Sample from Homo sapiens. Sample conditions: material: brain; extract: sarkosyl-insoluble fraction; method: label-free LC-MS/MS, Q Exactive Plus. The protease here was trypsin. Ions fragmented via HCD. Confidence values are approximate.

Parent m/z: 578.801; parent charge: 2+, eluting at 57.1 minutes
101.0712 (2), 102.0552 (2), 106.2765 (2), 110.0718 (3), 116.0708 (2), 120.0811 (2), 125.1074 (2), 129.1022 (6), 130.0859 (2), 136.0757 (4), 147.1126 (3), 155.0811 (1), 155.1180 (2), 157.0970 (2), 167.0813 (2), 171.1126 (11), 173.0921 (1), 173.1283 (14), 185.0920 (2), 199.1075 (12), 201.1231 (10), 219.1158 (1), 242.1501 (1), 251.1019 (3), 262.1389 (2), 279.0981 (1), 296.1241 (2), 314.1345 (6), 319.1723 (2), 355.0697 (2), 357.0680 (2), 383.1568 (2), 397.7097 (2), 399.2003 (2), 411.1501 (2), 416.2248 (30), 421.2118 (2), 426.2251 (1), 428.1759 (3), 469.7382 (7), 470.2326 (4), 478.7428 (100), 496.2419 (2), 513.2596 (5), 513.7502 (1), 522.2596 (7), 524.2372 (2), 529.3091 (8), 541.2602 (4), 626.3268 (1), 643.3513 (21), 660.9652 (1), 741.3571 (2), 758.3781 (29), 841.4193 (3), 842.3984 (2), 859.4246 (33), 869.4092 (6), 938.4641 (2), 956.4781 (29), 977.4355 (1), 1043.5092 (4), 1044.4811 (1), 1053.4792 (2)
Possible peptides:
* LSPTDNLPRGS (confidence 99%)
Mods: none
Molecular formula: C48H81N15O18
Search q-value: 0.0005
Source protein: 2',3'-cyclic-nucleotide 3'-phosphodiesterase (CNP, P09543)
Peptide ends: one end was not made by the enzyme
Annotated peaks:
* 478.7428 = y(9)++
* 859.4246 = y(8)
* 416.2248 = y(4)
* 758.3781 = y(7)
* 956.4781 = y(9)
* 643.3513 = y(6)
* 173.1283 = a(2)
* 199.1075 = int(PT)
* 171.1126 = int(PT-CO)
* 201.1231 = b(2)
* 529.3091 = y(5)
* 522.2596 = y(10)++
* 469.7382 = y(9)-H2O++
* 314.1345 = int(PTD)
* 541.2602 = int(PTDNL)
* 1043.5092 = y(10)
* 470.2326 = y(9)-NH3++
* 428.1759 = int(PTDN)
* 841.4193 = y(8)-H2O
* 296.1241 = int(PTD-H2O)
* 185.0920 = int(SP)
* 496.2419 = b(5)-H2O
* 741.3571 = y(7)-NH3
* 319.1723 = y(3)
* 157.0970 = int(SP-CO)
* 421.2118 = y(8)-H2O++
* 938.4641 = y(9)-H2O
* 167.0813 = int(SP-H2O)
* 842.3984 = y(8)-NH3
* 399.2003 = y(4)-NH3
* 513.7502 = y(10)-NH3++
* 626.3268 = y(6)-NH3